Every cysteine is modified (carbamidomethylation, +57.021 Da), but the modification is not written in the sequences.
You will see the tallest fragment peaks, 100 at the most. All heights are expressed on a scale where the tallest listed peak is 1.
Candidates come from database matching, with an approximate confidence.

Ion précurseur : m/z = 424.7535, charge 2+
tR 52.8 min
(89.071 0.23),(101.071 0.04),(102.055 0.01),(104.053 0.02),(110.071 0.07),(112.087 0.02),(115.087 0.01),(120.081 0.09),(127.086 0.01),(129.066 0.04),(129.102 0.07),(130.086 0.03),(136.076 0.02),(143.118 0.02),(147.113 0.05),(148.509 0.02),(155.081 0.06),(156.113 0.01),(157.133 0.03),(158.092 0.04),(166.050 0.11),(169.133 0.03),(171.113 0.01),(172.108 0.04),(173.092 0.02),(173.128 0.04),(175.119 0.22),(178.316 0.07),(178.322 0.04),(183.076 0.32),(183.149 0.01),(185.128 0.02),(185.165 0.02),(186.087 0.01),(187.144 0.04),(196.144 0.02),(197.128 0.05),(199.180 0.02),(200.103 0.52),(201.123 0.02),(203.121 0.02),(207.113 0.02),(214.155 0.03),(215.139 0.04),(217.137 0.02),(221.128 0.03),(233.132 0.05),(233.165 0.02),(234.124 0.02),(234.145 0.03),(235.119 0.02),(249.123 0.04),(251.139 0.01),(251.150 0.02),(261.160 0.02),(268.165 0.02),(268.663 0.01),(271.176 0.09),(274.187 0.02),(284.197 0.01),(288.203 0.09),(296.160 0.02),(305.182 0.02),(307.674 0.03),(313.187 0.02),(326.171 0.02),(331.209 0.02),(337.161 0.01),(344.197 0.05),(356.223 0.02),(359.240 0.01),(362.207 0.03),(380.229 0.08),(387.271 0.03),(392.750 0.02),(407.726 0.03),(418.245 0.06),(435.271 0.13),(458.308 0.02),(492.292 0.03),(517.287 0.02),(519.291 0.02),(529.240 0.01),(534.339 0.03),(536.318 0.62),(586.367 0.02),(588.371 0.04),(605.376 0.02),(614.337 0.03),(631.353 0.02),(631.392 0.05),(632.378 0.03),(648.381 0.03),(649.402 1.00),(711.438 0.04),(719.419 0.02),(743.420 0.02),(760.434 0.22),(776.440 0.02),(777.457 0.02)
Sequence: AQITFLR [85%] or AQLTFLR [10%]
The sequence fits with Ile and with Leu.
Mods: none; Formula: C39H65N11O10; Explained intensity: 67%; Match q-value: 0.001; Measured neutral mass: 847.492 Da
Interpreted peaks (first sequence):
101.071: imm(Q)
112.087: imm(R-NH3)
120.081: imm(F)
158.092: y1-NH3
172.108: a2
175.119: y1
183.076: b2-NH3
187.144: internal IT-CO
197.128: internal IT-H2O
200.103: b2
215.139: internal IT
221.128: internal TF-CO
233.165: internal FL-CO
249.123: internal TF
261.160: internal FL
268.663: y4^2
271.176: y2-NH3
288.203: y2
296.160: b3-NH3
313.187: b3
344.197: internal ITF-H2O
362.207: internal ITF
380.229: y6-H2O^2
418.245: y3-NH3
435.271: y3
519.291: y4-NH3
536.318: y4
631.392: y5-H2O
632.378: y5-NH3
649.402: y5
760.434: y6-NH3
777.457: y6

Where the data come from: The sample: organism: Homo sapiens; method: Orbitrap Fusion Lumos, trypsin digest, EThcD. The proteins were cleaved with trypsin. The data were collected using HCD fragmentation.